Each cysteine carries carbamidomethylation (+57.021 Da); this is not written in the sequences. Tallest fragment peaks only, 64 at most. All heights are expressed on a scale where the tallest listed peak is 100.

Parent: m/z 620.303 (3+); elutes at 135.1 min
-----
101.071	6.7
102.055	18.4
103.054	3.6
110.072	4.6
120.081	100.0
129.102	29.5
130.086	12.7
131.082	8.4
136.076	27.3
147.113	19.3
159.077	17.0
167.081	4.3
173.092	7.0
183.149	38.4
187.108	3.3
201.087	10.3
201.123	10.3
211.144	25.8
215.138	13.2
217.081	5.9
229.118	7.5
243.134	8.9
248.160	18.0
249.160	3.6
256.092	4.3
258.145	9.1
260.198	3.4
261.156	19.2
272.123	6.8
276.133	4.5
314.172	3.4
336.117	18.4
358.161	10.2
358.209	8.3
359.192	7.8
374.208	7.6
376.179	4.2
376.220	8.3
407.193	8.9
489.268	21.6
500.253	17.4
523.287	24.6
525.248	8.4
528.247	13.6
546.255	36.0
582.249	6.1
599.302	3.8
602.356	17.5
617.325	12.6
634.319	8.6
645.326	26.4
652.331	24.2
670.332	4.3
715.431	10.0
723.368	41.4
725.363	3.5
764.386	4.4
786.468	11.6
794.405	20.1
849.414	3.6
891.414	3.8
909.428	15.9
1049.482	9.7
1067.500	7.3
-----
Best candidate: PLYGDVFGTN[+0.9840]AAEFQTK, probability 0.99
PTMs: deamidation on N10
Molecular formula: C85H123N19O28
Theoretical neutral mass: 1857.8785 Da
Share of listed intensity explained: 75%
Cleavages seen: 14 of 16
Protein's organism: Homo sapiens
Neutral mass: 1857.887 Da
Peak assignments: 120.081 (imm F), 723.368 (y_6), 183.149 (a_2), 546.255 (b_5), 129.102 (y_1-H2O), 136.076 (imm Y), 645.326 (b_6), 211.144 (b_2), 523.287 (y_4), 652.331 (y_5), 794.405 (y_7), 147.113 (y_1), 336.117 (internal YGD), 102.055 (imm E), 248.160 (y_2), 159.077 (internal GT), 909.428 (y_8), 528.247 (b_5-H2O), 130.086 (y_1-NH3), 617.325 (a_6), 201.087 (internal AE), 1049.482 (y_10-H2O), 634.319 (y_5-H2O), 525.248 (y_10-H2O++), 131.082 (internal GT-CO), 376.220 (y_3), 358.209 (y_3-H2O), 359.192 (y_3-NH3), 374.208 (b_3), 1067.500 (y_10), 173.092 (internal AE-CO), 272.123 (internal GDV), 101.071 (imm Q), 217.081 (internal TN[+0.9840]), 276.133 (internal FQ), 891.414 (y_8-H2O), 849.414 (b_8)

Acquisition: This one is from Homo sapiens. Sample details: method: Q Exactive, LC-MS/MS. Digested with trypsin. Dissociation method: HCD.